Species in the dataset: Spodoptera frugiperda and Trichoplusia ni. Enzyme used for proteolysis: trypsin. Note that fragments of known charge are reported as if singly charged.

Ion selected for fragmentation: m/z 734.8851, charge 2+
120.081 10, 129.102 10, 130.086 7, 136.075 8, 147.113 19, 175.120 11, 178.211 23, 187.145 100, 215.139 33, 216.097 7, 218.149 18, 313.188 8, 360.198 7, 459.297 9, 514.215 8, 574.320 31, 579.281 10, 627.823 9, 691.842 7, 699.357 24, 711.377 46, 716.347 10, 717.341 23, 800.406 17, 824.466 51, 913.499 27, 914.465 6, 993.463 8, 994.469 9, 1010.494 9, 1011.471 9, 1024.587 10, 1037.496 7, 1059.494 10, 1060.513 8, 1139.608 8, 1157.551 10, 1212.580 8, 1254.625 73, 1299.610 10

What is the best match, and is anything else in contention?
TLDDSILHDLQAK (confidence 99%)

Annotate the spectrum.
147.113	y1 +K
218.149	y2 +A
459.297	y4 +LQ
574.320	y5 +D
711.377	y6 +H
824.466	y7 +L
1024.587	y9 +SI
1139.608	y10 +D
1254.625	y11 +D
627.823	y11(2+)
215.139	b2 +TL
1010.494	b9
129.102	y1-H2O
130.086	y1-NH3
514.215	b5-H2O
187.145	a2
313.188	int. LQA